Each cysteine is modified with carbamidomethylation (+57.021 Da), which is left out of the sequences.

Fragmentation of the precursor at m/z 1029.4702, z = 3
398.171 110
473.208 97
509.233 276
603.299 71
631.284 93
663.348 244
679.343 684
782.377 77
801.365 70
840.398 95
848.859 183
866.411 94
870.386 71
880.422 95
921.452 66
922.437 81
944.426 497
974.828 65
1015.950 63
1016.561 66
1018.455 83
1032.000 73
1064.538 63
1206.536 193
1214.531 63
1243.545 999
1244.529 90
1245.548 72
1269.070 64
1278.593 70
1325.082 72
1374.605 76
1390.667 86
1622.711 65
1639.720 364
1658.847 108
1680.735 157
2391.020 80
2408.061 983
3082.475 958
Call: GLP(+15.99)GPP(+15.99)GAPGPQGFQGP(+15.99)PGEP(+15.99)GEP(+15.99)GGSGPM(+15.99)GPR [15%] / GLPGP(+15.99)P(+15.99)GAPGPQGFQGPP(+15.99)GEP(+15.99)GEP(+15.99)GGSGPM(+15.99)GPR [15%] / another sequence or form [70%]
Neutral mass: 3085.389 Da
Fragment annotation for the leading candidate: 509.233 (P(+15.99)GPP(+15.99)GA internal) | 679.343 (b8+) | 848.859 (y18++) | 944.426 (y10+) | 1243.545 (y13+) | 1325.082 (y28++) | 1390.667 (b15+) | 1639.720 (y17+) | 2391.020 (y25-NH3+) | 2408.061 (y25+)

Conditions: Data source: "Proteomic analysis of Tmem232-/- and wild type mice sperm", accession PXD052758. Sampled organism(s): Mus musculus. Recorded for this sample: material: sperm from caudal epididymis; time: 8 weeks old; multiplexed genotypes: Tmem232 knockout and wild type. The digest was prepared with trypsin. The instrument was timsTOF Pro. Peaks come from MaxQuant's processed lists, in which most multiply charged fragments are given as 1+.